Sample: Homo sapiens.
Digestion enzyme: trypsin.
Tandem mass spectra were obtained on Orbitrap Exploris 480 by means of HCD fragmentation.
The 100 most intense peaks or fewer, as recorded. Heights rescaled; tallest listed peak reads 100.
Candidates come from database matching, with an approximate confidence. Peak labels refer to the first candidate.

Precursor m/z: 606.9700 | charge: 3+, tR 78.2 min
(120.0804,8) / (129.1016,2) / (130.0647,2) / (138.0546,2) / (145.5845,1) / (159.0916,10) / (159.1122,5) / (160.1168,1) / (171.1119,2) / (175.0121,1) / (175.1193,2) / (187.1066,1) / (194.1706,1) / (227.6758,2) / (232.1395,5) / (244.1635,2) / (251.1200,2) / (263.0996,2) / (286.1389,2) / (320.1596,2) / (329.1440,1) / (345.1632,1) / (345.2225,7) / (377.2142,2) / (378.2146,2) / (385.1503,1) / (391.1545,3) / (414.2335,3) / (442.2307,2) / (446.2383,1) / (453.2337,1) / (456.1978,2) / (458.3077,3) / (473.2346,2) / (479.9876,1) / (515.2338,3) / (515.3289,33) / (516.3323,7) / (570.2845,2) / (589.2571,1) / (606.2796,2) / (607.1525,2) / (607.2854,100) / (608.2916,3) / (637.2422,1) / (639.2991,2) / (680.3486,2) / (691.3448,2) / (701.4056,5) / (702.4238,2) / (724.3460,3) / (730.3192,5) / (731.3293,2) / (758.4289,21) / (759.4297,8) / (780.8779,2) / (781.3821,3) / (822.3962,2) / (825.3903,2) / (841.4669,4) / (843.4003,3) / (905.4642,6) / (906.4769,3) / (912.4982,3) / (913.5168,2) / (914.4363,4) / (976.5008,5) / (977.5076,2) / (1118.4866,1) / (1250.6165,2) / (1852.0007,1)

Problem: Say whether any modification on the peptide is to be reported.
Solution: Yes, it carries deamidation on N3, carbamidomethylation on C7 and oxidation on M10.

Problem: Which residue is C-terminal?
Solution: Arginine [R].

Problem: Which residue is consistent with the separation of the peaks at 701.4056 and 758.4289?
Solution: For a gap of 57.0233, the match is glycine (G), with residue mass 57.0215.

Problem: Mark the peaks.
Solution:
175.1193 → y1 +R
232.1395 → y2 +G
345.2225 → y3 +L
458.3077 → y4 +L
515.3289 → y5 +G
701.4056 → y6 +W
758.4289 → y7 +G
905.4642 → y8 +M[+15.9949]
453.2337 → y8++
976.5008 → y9 +A
171.1119 → b2 +LG
286.1389 → b3 +N[+0.9840]
442.2307 → b5 +GV
570.2845 → b6 +Q
730.3192 → b7 +C[+57.0215]
843.4003 → b8 +L
914.4363 → b9 +A
1118.4866 → b11 +M[+15.9949]G
841.4669 → y8-CH4SO
912.4982 → y9-CH4SO
825.3903 → b8-H2O
414.2335 → a5
329.1440 → internal-GN[+0.9840]GV
159.0916 → immonium W
516.3323 → y5 M+1
731.3293 → b7 M+1
759.4297 → y7 M+1
977.5076 → y9 M+1

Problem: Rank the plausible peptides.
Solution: LGN[+0.9840]GVQC[+57.0215]LAM[+15.9949]GWGLLGR
Conf.: 98%

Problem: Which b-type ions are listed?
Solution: b2, b3, b5, b6, b7, b8, b9 and b11.

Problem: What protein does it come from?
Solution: Neutrophil elastase (ELANE, P08246), residues 145 to 161.

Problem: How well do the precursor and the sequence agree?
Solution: Expected m/z 606.9712; deviation -1.9 ppm.